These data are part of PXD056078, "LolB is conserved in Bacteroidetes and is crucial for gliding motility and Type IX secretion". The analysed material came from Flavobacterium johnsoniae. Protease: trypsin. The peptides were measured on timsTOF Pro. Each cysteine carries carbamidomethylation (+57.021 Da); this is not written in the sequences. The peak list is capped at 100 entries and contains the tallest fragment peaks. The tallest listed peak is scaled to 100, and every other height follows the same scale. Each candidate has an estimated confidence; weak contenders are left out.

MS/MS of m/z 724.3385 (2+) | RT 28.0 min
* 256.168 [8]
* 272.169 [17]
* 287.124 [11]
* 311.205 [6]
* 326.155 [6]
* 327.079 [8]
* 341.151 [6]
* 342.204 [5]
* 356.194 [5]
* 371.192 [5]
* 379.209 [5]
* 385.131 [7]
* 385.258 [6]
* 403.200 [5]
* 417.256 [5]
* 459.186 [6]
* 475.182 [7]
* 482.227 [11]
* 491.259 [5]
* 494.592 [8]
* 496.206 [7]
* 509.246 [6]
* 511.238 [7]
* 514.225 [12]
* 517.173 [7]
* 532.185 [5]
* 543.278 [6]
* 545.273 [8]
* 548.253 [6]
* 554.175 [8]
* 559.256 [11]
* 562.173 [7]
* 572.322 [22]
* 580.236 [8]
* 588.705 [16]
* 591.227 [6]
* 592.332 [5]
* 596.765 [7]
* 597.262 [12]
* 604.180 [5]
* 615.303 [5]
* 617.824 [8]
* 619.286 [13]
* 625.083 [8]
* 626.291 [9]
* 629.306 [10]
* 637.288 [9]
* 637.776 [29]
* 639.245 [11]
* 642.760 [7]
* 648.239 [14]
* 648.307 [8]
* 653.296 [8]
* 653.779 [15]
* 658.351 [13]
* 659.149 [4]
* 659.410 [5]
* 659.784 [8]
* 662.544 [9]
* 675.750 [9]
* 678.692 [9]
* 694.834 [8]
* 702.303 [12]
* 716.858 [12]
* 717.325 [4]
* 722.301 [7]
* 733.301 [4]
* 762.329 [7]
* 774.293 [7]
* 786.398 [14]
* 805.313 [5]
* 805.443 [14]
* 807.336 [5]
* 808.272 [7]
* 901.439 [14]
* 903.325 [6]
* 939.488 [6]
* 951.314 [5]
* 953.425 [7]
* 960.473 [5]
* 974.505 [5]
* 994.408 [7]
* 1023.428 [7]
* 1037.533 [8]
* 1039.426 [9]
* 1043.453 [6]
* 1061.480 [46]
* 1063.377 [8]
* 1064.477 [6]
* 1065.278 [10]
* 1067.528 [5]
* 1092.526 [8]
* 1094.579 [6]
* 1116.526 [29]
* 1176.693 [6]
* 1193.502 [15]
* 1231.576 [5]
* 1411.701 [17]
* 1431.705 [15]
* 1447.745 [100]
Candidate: AALMCDQSDAIPR, highly likely
Mods: only the fixed ones
Formula: C58H98N18O21S2
Calculated mass: 1446.6595 Da
Precursor mass error: +2.0 ppm
Matched intensity: 14%
Bonds covered: 8 of 12
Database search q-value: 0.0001
Residues whose order the peaks leave open: S8-A10, P12-R13
Ion assignments: b(3) = 256.168; y(2) = 272.169; y(3) = 385.258; y(10)^2 = 596.765; y(11)^2 = 653.296; y(6) = 658.351; y(7) = 786.398; y(8) = 901.439; y(9)-H2O = 1043.453; y(9) = 1061.480